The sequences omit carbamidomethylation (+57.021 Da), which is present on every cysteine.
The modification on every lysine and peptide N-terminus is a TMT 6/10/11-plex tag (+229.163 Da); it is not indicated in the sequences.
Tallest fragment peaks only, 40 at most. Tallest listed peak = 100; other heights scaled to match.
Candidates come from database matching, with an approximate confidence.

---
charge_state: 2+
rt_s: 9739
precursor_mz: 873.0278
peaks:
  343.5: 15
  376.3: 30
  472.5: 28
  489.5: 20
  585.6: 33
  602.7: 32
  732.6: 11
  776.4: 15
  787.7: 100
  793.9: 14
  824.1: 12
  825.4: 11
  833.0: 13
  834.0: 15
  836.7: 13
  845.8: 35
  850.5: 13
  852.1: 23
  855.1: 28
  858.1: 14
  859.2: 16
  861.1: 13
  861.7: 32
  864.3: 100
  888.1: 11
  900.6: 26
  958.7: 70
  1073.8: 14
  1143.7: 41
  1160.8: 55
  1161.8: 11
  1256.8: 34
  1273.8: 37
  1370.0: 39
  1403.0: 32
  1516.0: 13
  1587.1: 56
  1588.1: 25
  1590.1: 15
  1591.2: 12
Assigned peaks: b1 343.5, y1 376.3, b2 472.5, y2 489.5, b3 585.6, y3 602.7, b5 787.7, y5 845.8, prec-H2O 2+ 864.3, b6 900.6, y6 958.7, y7 1073.8, b8 1143.7, y8 1160.8, y8 isotope 1161.8, b9 1256.8, y9 1273.8, b10 1370.0, y10 1403.0
Sequence: LEISDLNELLK
ID confidence: 99%
PTMs: only the fixed ones
Molecular formula: C73[13C]8H139N15[15N]2O24
Mass error: +1.3 ppm
Matched intensity: 67%
Cleavages seen: 9 of 10
Precursor neutral mass: 1744.041 Da

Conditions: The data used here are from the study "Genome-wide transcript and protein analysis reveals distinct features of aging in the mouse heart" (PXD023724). Sample organism: Mus musculus. Whole hearts lysed in SDS buffer, reduced/alkylated, methanol/chloroform precipitated, Lys-C/trypsin digested, TMT 10-plex labelled, basic reversed-phase fractionated into 24 fractions, LC-MS/MS on Orbitrap Fusion. For digestion, trypsin was used. Fragmentation by CID; spectra measured on Orbitrap Fusion. Fragment m/z values are accurate only to about 0.5.